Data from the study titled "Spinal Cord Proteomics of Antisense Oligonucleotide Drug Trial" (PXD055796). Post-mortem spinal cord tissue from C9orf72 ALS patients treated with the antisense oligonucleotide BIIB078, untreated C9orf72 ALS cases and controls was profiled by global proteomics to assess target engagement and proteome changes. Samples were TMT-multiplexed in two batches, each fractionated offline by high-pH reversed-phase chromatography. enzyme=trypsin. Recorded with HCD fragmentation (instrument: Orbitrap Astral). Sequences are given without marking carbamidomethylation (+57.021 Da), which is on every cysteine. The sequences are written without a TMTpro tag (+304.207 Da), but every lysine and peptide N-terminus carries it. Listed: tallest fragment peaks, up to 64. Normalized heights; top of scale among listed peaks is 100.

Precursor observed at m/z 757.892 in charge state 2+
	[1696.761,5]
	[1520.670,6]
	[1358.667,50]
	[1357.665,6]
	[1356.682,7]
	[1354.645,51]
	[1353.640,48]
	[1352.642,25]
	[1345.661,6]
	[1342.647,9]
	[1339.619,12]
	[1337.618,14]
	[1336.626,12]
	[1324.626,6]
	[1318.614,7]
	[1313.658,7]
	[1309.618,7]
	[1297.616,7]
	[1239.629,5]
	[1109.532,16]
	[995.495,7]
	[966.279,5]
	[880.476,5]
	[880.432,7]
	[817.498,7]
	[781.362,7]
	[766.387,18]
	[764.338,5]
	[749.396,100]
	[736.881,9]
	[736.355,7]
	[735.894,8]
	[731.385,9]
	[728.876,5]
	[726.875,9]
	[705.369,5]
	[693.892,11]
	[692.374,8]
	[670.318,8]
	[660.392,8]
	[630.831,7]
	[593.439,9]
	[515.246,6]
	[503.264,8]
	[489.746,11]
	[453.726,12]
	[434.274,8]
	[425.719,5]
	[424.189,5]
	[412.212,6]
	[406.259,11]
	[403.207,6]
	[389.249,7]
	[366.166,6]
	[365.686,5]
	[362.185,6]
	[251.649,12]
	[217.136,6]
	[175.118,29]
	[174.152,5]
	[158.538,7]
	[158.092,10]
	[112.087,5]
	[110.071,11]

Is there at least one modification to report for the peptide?
Modifications to report: none.

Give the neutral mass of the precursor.
By the relation M = (m/z − 1.00728) × 2, M is 1513.769 Da.

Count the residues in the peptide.
12 residues in total.

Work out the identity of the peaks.
175.118: y1, 389.249: y3, 692.374: y6, 749.396: y7, 1109.532: y11, 406.259: b1, 766.387: b5, 995.495: b8, 1239.629: b10, 158.092: y1-NH3, 503.264: y4-NH3, 731.385: y7-H2O, 112.087: immonium R-NH3

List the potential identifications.
TSTGDGTAMITR [99%]

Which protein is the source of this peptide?
Succinate dehydrogenase [ubiquinone] flavoprotein subunit, mitochondrial (SDHA, P31040), residues 271 to 282.

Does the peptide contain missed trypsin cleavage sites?
No, none.

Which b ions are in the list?
b1, b5, b8 and b10.